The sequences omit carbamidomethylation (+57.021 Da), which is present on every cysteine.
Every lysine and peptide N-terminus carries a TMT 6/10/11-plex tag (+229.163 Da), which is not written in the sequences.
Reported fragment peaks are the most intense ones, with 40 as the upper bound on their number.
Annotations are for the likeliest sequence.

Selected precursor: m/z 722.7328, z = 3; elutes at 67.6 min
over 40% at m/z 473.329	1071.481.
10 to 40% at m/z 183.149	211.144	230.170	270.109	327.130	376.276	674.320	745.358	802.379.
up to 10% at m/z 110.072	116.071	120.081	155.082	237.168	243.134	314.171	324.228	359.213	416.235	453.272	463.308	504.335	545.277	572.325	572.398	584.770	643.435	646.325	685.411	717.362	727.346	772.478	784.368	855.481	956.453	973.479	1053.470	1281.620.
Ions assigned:
376.276 y1
473.329 y2
237.168 y2^2+
572.398 y3
643.435 y4
772.478 y5
359.213 b1
416.235 b2
545.277 b3
674.320 b4
745.358 b5
802.379 b6
956.453 b8
1071.481 b9
1281.620 b11
727.346 b5-18
784.368 b6-18
1053.470 b9-18
646.325 a4
717.362 a5
155.082 int. GP
183.149 int. PL-28
211.144 int. PL
243.134 int. LE
270.109 int. PGD
314.171 int. LEA
324.228 int. PLL
327.130 int. GPGD
453.272 int. PLLE
230.170 tag ion
Top hit: EGEEAGPGDPLLEAVPK, 0.99
Modified residues: only the fixed ones; Formula: C90[13C]8H158N20[15N]2O32; Calculated monoisotopic mass: 2165.1622 Da; Precursor error: +6.6 ppm; Explained intensity: 92%; Backbone bonds with an ion: 14 of 16; Residues whose order the peaks leave open: P7-G8, P10-L11

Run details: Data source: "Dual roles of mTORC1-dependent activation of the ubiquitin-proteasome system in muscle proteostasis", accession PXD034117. Sample organism: Mus musculus. Proteomics of mouse muscle with chronic mTORC1 stimulation through muscle-specific Tsc1 deletion, with or without PKB/Akt stimulation, compared with controls. The study tests how mTORC1 drives ubiquitin-proteasome system stimulation and muscle atrophy. Sample conditions: material: skeletal muscle. Digestion of the proteins employed trypsin. The instrument was Q Exactive HF.